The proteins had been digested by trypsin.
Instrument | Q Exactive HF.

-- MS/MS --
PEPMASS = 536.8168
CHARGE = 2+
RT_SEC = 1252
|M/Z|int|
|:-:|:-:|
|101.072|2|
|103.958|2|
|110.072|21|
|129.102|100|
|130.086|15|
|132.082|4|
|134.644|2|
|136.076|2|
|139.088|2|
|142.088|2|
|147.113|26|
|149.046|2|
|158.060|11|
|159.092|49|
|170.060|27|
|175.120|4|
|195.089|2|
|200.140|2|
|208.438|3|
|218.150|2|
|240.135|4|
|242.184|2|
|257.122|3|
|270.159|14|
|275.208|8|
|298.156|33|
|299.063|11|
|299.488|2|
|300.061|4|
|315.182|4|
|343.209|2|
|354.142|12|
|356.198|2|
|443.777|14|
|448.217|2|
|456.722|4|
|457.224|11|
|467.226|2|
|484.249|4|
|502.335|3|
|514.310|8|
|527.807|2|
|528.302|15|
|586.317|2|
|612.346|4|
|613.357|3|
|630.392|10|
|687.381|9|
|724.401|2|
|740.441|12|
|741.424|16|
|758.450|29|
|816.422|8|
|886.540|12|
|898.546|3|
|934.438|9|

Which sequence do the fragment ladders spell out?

The neutral mass of the precursor (m/z 536.8168, 2+) is 1071.619 Da.

y ions: C-terminus first, starting mass water plus a proton (19.018):
y1 147.113: +128.095 = K
y2 275.208: +128.095 = K
y4 502.335: +227.127 = a gap that could be A + R, or L/I + N, or Q + V
y5 630.392: +128.057 = Q
y6 758.450: +128.058 = Q
y7 886.540: +128.090 = K
Difference between MH+ and the last y ion: 186.09 = W

Putting the steps together: WKQQ[227.127]KK. This is not a full sequence.

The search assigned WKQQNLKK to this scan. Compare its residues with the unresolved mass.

NL accounts for the 227.127 gap (calc. 227.127).
Its calculated mass is 1071.619 Da, and the precursor gives 1071.619.

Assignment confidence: almost certain, 99%
Assignments: imm Q (101.072), y1-H2O (129.102), y1-NH3 (130.086), y1 (147.113), imm W (159.092), int(LK) (242.184), y2 (275.208), b2-NH3 (298.156), b2 (315.182), y7²⁺ (443.777), int(QQNL) (484.249), y4 (502.335), p-H2O²⁺ (527.807), p-NH3²⁺ (528.302), y5 (630.392), y6-NH3 (741.424), y6 (758.450), y7 (886.540)